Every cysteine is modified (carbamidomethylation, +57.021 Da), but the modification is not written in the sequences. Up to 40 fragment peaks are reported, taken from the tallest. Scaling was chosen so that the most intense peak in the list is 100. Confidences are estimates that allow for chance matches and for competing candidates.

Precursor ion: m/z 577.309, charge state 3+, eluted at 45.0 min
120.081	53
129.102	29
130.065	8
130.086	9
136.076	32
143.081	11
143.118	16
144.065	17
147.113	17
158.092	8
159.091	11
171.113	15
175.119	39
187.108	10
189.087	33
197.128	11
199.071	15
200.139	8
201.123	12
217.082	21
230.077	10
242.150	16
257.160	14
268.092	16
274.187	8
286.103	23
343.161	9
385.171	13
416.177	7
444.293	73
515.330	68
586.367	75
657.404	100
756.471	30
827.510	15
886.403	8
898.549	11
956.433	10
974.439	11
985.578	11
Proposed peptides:
  DTSVNDLSAAVAAAGIVR (confidence 0.99)
PTMs: none
Molecular formula: C72H124N22O27
Calculated monoisotopic mass: 1728.9006 Da
Matched intensity: 76%
Residues whose order the peaks leave open: D1-T2, S3-L7, G15-I16
Fragment ions: y7 (657.404) | y6 (586.367) | y4 (444.293) | y5 (515.330) | y1 (175.119) | a2 (189.087) | y8 (756.471) | b3-H2O (286.103) | b2 (217.082) | internal-AV-CO (143.118) | internal-AAV (242.150) | y9 (827.510) | internal-AV (171.113) | b2-H2O (199.071) | y2-NH3 (257.160) | b4-H2O (385.171) | internal-LS (201.123) | y11 (985.578) | internal-AA (143.081) | y10 (898.549) | b10 (974.439) | internal-ND (230.077) | internal-SV (187.108) | b10-H2O (956.433) | internal-NDL (343.161) | y2 (274.187) | y1-NH3 (158.092) | internal-SVND (416.177)

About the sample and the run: Digestion: trypsin. Peptides were fragmented with HCD and the spectra were recorded on Q Exactive.